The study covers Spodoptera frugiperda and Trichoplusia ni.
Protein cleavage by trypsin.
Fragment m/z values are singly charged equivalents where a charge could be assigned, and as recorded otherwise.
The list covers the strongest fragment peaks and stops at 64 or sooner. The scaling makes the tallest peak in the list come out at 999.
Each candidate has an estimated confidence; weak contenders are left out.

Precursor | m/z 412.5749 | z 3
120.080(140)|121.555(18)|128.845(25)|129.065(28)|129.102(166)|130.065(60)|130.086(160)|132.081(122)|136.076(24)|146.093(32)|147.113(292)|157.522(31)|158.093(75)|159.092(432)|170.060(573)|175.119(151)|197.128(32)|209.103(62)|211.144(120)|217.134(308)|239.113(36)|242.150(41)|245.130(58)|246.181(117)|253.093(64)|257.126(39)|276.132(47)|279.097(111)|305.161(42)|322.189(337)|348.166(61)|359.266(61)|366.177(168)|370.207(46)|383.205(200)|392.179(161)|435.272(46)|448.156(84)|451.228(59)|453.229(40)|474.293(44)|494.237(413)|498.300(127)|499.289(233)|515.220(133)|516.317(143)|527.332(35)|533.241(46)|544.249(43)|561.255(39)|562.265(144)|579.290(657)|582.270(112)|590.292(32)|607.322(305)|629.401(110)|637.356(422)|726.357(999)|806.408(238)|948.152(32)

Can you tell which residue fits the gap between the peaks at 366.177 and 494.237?
The match is glutamine (Q): gap 128.060, residue mass 128.059.

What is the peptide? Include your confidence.
* HDLQLIQQLK: very high

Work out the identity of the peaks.
494.237: b4
607.322: b5
147.113: y1
499.289: y4-NH3
366.177: b3
129.102: y1-H2O
130.086: y1-NH3
516.317: y4
629.401: y5
253.093: b2
348.166: b3-H2O
370.207: internal IQQ
590.292: b5-NH3

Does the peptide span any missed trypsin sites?
No, none.

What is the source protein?
GRIP and coiled-coil domain-containing protein 1 isoform X1 (LOC113497313, A0A7E5VWA0, Trichoplusia ni), residues 280 to 289.